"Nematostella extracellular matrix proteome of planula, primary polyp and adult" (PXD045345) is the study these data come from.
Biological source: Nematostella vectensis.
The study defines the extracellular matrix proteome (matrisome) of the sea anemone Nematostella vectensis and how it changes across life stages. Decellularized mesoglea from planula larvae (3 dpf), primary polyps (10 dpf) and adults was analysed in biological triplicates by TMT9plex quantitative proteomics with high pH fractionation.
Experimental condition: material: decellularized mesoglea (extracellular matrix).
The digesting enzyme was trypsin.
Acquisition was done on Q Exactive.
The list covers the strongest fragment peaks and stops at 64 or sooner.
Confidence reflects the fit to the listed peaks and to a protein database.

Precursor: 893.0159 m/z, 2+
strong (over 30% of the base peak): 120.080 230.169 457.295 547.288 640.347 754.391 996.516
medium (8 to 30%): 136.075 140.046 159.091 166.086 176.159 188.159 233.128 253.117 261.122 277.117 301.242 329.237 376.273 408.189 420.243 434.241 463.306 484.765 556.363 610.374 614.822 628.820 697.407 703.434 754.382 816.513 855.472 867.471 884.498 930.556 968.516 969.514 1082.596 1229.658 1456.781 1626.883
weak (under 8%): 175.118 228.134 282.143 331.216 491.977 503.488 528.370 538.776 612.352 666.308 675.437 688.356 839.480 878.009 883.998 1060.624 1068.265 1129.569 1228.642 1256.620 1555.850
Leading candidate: (+229.16)-VQVFLNTGSFSK(+229.16)
Confidence in the match: confident, 99%
Error: -3.7 ppm
Matched intensity: 39%
Backbone bonds with an ion: 10 of 11
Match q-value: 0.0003
Protein: Integrin alpha-2 domain-containing protein (NEMVEDRAFT_v1g238305, A7RHH6)
Protein positions: 934-945
Protein's organism: Nematostella vectensis
Fragment annotation:
mz,ion
376.273,y1
463.306,y2
610.374,y3
697.407,y4
855.472,y6
969.514,y7
1082.596,y8
1229.658,y9
1456.781,y11
329.237,b1
457.295,b2
556.363,b3
703.434,b4
816.513,b5
930.556,b6
301.242,a1
528.370,a3
675.437,a4
884.498,p-NH3++
120.080,F immonium
230.169,cleaved tag